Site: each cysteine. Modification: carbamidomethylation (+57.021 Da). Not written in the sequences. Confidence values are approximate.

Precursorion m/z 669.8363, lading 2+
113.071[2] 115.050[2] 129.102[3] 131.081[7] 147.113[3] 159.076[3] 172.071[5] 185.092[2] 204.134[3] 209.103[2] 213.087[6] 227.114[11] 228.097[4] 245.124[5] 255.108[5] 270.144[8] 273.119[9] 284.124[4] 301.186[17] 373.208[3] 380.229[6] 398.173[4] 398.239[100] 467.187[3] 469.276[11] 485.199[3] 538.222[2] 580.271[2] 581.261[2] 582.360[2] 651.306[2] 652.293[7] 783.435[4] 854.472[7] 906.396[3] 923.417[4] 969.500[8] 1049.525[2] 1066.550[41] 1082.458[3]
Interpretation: GGGTPDANSLAPPGK - 99%
Mods: none
Formula: C56H91N17O21
Theoretical neutral mass: 1337.6575 Da
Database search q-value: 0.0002
Measured neutral mass: 1337.658 Da
Stretches of unproven order: N8-S9
Interpreted peaks: 398.239: y(4) | 1066.550: y(11) | 301.186: y(3) | 469.276: y(5) | 273.119: b(4) | 969.500: y(10) | 131.081: int(GT-CO) | 854.472: y(9) | 380.229: y(4)-H2O | 213.087: int(PD) | 255.108: b(4)-H2O | 245.124: a(4) | 172.071: b(3) | 923.417: b(11)-H2O | 284.124: int(PDA) | 783.435: y(8) | 159.076: int(GT) | 204.134: y(2) | 129.102: y(1)-H2O | 467.187: b(6)-H2O | 485.199: b(6) | 147.113: y(1) | 115.050: b(2) | 582.360: y(6) | 185.092: int(PD-CO) | 538.222: b(7)-H2O | 1049.525: y(11)-NH3

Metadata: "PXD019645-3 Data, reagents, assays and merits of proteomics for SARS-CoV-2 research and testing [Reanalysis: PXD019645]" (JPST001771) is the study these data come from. Sample conditions: material: cells. Proteolytic enzyme: trypsin. The mass spectrometer was Orbitrap Fusion Lumos.